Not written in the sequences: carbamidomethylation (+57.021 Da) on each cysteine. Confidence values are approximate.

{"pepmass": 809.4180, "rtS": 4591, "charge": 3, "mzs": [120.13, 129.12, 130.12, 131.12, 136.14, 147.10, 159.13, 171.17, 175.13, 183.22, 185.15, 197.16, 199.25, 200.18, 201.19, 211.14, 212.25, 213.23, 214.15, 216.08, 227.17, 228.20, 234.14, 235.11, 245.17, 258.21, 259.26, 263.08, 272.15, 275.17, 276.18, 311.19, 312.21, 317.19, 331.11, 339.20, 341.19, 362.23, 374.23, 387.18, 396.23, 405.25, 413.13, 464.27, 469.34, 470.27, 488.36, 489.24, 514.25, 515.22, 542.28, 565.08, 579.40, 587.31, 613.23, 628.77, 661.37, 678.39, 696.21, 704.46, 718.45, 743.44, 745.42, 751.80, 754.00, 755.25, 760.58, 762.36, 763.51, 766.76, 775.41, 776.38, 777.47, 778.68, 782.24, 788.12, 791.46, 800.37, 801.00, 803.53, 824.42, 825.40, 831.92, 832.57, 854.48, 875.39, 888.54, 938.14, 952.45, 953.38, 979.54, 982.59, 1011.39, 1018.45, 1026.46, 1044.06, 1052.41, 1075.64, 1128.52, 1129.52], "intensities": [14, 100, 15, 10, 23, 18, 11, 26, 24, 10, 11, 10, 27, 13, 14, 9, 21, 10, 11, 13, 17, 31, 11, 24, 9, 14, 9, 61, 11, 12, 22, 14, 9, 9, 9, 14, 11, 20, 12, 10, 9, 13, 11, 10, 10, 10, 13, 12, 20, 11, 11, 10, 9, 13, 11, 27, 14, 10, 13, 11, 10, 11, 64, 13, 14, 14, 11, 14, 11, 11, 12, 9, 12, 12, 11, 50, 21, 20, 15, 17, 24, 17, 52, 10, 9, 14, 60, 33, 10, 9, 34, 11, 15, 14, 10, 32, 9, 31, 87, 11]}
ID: M(ox)KEM(ox)VLGVVSQNFRPEFINR - almost certain, 99%
Molecular formula: C106H172N30O31S2
Backbone bonds with an ion: 10 of 19
Measured neutral mass: 2425.232 Da
Residues whose order the peaks leave open: M1-K2, G7-V8, S10-R14, E16-N19
Ion assignments:
888.54  y15++
831.92  y14++
938.14  y16++
175.13  y1
276.18  b2
754.00  y12++
120.13  Imm-F
405.25  b3
775.41  y6
704.46  y11++
678.39  y5
387.18  b3-H2O

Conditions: The sample derives from Salmonella phage SPN3US. Sample details: material: cells; medium: M9CA medium with glucose. Peptides were generated by digestion with trypsin. Recorded on Orbitrap Fusion Lumos. The fragment scans are low resolution (about ±0.5 m/z).